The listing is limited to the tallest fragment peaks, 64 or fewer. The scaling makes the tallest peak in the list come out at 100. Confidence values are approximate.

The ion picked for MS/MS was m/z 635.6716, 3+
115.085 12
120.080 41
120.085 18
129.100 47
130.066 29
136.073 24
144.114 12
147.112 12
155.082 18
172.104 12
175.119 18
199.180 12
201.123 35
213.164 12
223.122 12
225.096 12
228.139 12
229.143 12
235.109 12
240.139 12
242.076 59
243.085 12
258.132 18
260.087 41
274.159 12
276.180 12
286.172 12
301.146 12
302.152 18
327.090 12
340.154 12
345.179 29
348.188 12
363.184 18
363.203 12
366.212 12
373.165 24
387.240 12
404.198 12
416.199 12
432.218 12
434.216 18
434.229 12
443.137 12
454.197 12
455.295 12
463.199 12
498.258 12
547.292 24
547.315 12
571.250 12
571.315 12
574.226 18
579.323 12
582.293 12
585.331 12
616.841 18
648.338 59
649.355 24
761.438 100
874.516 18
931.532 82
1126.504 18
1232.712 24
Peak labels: y1 +K (147.112); y3 +SE (363.184); y4 +A (434.229); y5 +L (547.315); y5++ (274.159); y7 +LT (761.438); y8 +L (874.516); y9 +G (931.532); y12 +GPF (1232.712); y12++ (616.841); b3 +GSD (260.087); b4 +I (373.165); y1-H2O (129.100); y2-NH3++ (130.066); y3-H2O (345.179); y11-H2O++ (579.323); b3-H2O (242.076); internal GP (155.082); internal IS (201.123); internal TLA (286.172); imm F (120.080)
Match: GSDISGGVGPFGLLTLASEK 99%
Modifications: none | Mass error: +2.0 ppm | Share of listed intensity explained: 51% | Observed mass: 1903.993 Da | Residues whose order the peaks leave open: G1-D3, S5-V8, G9-F11, L14-T15, S18-E19

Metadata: Derived from Cannabis sativa. Sample conditions: material: hypocotyl; treatment: cadmium + silicon. Protein cleavage by trypsin. Spectra were recorded on TripleTOF 6600 using CID fragmentation.